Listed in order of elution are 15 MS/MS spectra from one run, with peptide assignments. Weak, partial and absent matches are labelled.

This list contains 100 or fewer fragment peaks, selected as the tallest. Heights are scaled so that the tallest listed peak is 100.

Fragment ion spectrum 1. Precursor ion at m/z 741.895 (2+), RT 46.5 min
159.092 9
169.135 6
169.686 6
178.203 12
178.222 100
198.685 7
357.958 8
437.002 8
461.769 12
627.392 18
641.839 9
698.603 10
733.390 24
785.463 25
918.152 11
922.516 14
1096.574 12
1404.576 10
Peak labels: [(159.092, "W immonium"), (461.769, "y7²⁺"), (627.392, "y4"), (641.839, "y10²⁺"), (733.390, "precursor-NH3²⁺"), (785.463, "y6"), (922.516, "y7"), (1096.574, "y9")]
Best candidate: LSWSSHGTPLK(+114.04)R [90%]

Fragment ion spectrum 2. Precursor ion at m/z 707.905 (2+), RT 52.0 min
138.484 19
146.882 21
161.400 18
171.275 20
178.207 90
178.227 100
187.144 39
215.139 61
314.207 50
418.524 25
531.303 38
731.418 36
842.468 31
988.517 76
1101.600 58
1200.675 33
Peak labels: [(187.144, "a2"), (215.139, "b2"), (314.207, "b3"), (531.303, "y4"), (731.418, "y6"), (988.517, "y8"), (1101.600, "y9"), (1200.675, "y10")]
Best candidate: TIVLQESIGK(+114.04)GR [90%]

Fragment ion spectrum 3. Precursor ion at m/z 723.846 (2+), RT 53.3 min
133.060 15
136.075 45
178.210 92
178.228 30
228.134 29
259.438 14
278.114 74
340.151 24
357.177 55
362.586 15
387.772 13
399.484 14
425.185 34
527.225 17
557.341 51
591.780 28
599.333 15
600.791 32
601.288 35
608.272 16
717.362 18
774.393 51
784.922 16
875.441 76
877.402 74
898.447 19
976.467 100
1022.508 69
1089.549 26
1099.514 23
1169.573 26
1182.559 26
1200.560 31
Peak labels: [(136.075, "Y immonium"), (278.114, "b2"), (425.185, "b3"), (557.341, "y4"), (774.393, "y6"), (875.441, "y7"), (1022.508, "y8"), (1169.573, "y9")]
Best candidate: YNFFTGC(+57.02)PK(+114.04)AK [90%]; or YNFFTGC(+57.02)PKAK(+114.04) [10%]

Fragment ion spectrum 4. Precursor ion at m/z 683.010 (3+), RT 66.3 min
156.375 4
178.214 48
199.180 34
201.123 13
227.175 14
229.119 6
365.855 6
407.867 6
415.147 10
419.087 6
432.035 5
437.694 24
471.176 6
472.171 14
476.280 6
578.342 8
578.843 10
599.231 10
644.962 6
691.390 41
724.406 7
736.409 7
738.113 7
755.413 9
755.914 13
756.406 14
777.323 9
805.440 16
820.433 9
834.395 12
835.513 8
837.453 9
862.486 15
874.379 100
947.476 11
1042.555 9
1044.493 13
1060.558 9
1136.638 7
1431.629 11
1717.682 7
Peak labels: [(199.180, "a2"), (227.175, "b2"), (437.694, "y7²⁺"), (599.231, "int(PDEEQ)"), (777.323, "y6"), (874.379, "y7"), (1042.555, "b9-H2O"), (1044.493, "y9"), (1060.558, "b9"), (1431.629, "y13")]
Best candidate: IIFK(+114.04)AMGQGLPDEEQEK [90%]

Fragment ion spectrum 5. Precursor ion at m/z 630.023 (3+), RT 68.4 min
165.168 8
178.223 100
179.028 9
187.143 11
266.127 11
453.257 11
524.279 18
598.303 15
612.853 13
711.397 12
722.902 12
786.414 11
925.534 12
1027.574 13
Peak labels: [(266.127, "b2"), (524.279, "b9-NH3²⁺"), (598.303, "y4"), (711.397, "y5"), (925.534, "y7")]
Best candidate: HQGLK(+114.04)LATTILQHWK [90%]

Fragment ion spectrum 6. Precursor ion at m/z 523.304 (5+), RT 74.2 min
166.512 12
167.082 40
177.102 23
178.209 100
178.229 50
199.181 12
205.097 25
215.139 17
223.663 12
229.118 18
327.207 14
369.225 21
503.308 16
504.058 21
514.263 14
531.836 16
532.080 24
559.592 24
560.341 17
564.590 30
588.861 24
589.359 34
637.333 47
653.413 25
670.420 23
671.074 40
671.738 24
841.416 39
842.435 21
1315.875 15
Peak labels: [(327.207, "y6²⁺"), (369.225, "y3"), (503.308, "y13³⁺"), (637.333, "b11²⁺"), (653.413, "y6"), (670.420, "y11²⁺"), (671.074, "y17³⁺")]
Best candidate: EMVELPLRHPALFK(+114.04)AIGVKPPR [60%]; or something else [40%]

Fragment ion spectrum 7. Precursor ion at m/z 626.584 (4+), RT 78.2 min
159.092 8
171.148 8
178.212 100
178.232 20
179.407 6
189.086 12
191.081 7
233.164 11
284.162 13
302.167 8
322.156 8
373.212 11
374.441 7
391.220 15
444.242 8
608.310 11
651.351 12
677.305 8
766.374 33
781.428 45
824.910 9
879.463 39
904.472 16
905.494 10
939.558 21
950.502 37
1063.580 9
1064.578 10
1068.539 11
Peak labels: [(391.220, "y7²⁺"), (608.310, "y11²⁺"), (781.428, "y7"), (904.472, "b7"), (1068.539, "y10")]
Best candidate: LVK(+114.04)GMNFSVVVFDTAPTGHTLR [60%]; or something else [40%]

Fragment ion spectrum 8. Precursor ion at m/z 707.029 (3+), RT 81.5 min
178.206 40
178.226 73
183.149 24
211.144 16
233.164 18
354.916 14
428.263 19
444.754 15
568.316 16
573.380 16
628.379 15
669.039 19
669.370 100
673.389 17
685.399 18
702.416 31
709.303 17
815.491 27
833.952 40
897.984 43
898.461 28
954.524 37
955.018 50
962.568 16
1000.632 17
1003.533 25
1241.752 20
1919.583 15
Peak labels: [(573.380, "y5"), (685.399, "y6-NH3"), (702.416, "y6"), (815.491, "y7"), (1241.752, "y10")]
Best candidate: AM(+15.99)EGAGTDEK(+114.04)ALIEILATR [60%]; or something else [40%]

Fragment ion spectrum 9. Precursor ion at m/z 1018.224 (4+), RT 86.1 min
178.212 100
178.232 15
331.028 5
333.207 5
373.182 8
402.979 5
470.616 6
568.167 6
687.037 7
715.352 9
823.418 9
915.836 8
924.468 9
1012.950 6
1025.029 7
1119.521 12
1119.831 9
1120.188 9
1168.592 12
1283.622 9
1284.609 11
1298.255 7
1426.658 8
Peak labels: [(715.352, "b6"), (823.418, "y8"), (924.468, "y9"), (1119.521, "b19²⁺"), (1168.592, "y11"), (1283.622, "y12")]
Best candidate: LNDPFQPFPGNDSPKEK(+114.04)DPEIFC(+57.02)DPFTSATTTTNK [30%]; or LNDPFQPFPGNDSPK(+114.04)EKDPEIFC(+57.02)DPFTSATTTTNK [30%]; or something else [40%]

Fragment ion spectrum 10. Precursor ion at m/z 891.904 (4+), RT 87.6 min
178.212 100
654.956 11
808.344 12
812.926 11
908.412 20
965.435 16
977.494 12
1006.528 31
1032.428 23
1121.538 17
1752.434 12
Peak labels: [(808.344, "y13²⁺"), (908.412, "y15²⁺"), (1032.428, "b8"), (1121.538, "y18²⁺")]
Best candidate: (+42.01)-M(+15.99)DDREDLVYQAK(+114.04)LAEQAERYDEMVESMK [55%]; or something else [45%]

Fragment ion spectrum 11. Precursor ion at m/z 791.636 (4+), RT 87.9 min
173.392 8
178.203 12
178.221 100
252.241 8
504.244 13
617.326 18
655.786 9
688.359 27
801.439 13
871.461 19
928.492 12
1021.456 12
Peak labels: [(504.244, "y4"), (617.326, "y5"), (688.359, "y6"), (801.439, "y7"), (871.461, "y14²⁺")]
Best candidate: YKDLEQQDC(+57.02)EIAQEIQEK(+114.04)LAIEAER [45%]; or YK(+114.04)DLEQQDC(+57.02)EIAQEIQEKLAIEAER [15%]; or something else [40%]

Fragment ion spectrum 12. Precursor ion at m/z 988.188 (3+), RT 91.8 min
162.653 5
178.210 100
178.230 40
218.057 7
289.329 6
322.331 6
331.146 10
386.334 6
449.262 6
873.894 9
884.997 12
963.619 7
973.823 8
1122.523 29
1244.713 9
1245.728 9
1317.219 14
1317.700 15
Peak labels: [(218.057, "b2"), (331.146, "b3"), (884.997, "y16²⁺"), (1244.713, "y12")]
Best candidate: C(+57.02)GLPLFYQSQPK(+114.04)NAPVTFIVDGAVVK [35%]; or C(+57.02)GLPLFYQSQPKNAPVTFIVDGAVVK(+114.04) [25%]; or something else [40%]

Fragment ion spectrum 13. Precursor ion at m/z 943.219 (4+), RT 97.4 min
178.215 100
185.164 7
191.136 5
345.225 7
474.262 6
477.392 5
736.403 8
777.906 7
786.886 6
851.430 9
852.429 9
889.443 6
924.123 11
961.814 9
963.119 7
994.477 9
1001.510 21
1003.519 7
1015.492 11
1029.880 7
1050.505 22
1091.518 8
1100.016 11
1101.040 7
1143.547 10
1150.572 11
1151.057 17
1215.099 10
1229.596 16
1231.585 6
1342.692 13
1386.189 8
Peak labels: [(185.164, "a2"), (345.225, "y3"), (474.262, "y4"), (736.403, "y6"), (851.430, "y7"), (852.429, "y7 iso1"), (1001.510, "b8"), (1050.505, "y17²⁺"), (1091.518, "y18-NH3²⁺"), (1143.547, "y9"), (1150.572, "y19²⁺"), (1229.596, "b10"), (1342.692, "b11")]
Best candidate: VLDFEHFLPMLQTVAK(+114.04)NKDQGTYEDYVEGLR [60%]; or VLDFEHFLPMLQTVAKNK(+114.04)DQGTYEDYVEGLR [30%]

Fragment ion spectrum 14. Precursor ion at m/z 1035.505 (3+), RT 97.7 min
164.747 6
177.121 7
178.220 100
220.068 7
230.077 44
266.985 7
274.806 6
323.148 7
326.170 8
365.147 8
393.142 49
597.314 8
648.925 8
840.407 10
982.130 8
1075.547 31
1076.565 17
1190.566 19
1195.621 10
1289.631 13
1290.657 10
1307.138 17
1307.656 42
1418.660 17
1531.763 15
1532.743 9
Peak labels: [(230.077, "b2"), (326.170, "int(VPE)"), (365.147, "a3"), (393.142, "b3"), (1075.547, "y8"), (1190.566, "y9"), (1289.631, "y10"), (1307.138, "y22²⁺"), (1418.660, "y11"), (1531.763, "y12")]
Best candidate: DNYVPEVSALDQEIIEVDPDTK(+114.04)EMLK [85%]; or DNYVPEVSALDQEIIEVDPDTKEMLK(+114.04) [5%]

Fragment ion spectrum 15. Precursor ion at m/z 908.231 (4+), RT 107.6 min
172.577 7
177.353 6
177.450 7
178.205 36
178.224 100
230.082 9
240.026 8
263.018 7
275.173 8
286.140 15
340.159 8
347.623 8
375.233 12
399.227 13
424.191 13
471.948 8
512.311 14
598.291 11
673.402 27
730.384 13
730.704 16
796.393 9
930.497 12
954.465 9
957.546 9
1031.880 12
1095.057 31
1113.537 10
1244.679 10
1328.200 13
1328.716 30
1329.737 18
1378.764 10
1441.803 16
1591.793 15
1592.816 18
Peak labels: [(286.140, "b3"), (375.233, "y3"), (399.227, "b4"), (512.311, "b5"), (673.402, "y6"), (730.384, "y19³⁺"), (796.393, "y13²⁺"), (957.546, "b9"), (1095.057, "y19²⁺"), (1244.679, "y10"), (1328.200, "y23-H2O²⁺"), (1328.716, "b12"), (1441.803, "b13"), (1591.793, "y13")]
Best candidate: DAVLLLFANKQDLPNAMAISEMTDK(+114.04)LGLQSLR [90%]

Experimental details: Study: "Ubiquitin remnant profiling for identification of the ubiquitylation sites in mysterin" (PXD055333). The biological material was derived from Homo sapiens. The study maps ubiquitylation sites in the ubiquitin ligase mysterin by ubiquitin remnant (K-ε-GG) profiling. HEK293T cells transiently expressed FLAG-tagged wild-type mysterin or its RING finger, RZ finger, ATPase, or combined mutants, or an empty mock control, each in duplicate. Sample details: strain: HEK293T; material: cells; genotype: mysterin wild type overexpression; extract: K-ε-GG ubiquitin remnant peptide enrichment. Protein digestion was performed with trypsin. Spectra from Orbitrap Fusion Lumos, fragmentation method HCD.